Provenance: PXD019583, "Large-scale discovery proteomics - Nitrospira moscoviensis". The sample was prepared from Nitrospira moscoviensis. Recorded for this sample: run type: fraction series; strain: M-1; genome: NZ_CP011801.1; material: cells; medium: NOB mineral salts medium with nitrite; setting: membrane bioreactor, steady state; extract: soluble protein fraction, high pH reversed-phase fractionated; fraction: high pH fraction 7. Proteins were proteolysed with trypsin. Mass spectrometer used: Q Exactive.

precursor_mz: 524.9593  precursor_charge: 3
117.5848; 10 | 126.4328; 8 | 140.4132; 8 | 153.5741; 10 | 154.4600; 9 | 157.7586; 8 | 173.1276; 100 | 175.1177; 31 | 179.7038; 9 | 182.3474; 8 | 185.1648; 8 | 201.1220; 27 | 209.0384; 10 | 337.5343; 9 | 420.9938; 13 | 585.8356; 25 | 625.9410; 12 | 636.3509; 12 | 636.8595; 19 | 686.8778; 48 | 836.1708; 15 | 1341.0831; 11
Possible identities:
1. TVTTATLSGVRPVDR - fairly confident
Molecular formula: C66H117N21O23 | Theoretical neutral mass: 1571.8631 Da | Precursor error: -4.5 ppm | Share of listed intensity explained: 59% | Backbone bonds with an ion: 4 of 14 | From protein: Lipoprotein (NITMOv2_3178, A0A0K2GG27) | Protein's organism: Nitrospira moscoviensis | Observed mass: 1571.856 Da | Order taken from the database: T1-V2, A5-D14
Identified fragments:
117.5848; 10 "unassigned" | 126.4328; 8 "unassigned" | 140.4132; 8 "unassigned" | 153.5741; 10 "unassigned" | 154.4600; 9 "unassigned" | 157.7586; 8 "unassigned" | 173.1276; 100 "a2" | 175.1177; 31 "y1" | 179.7038; 9 "unassigned" | 182.3474; 8 "unassigned" | 185.1648; 8 "unassigned" | 201.1220; 27 "b2" | 209.0384; 10 "unassigned" | 337.5343; 9 "unassigned" | 420.9938; 13 "unassigned" | 585.8356; 25 "y11 2+" | 625.9410; 12 "unassigned" | 636.3509; 12 "y12 2+" | 636.8595; 19 "unassigned" | 686.8778; 48 "y13 2+" | 836.1708; 15 "unassigned" | 1341.0831; 11 "unassigned"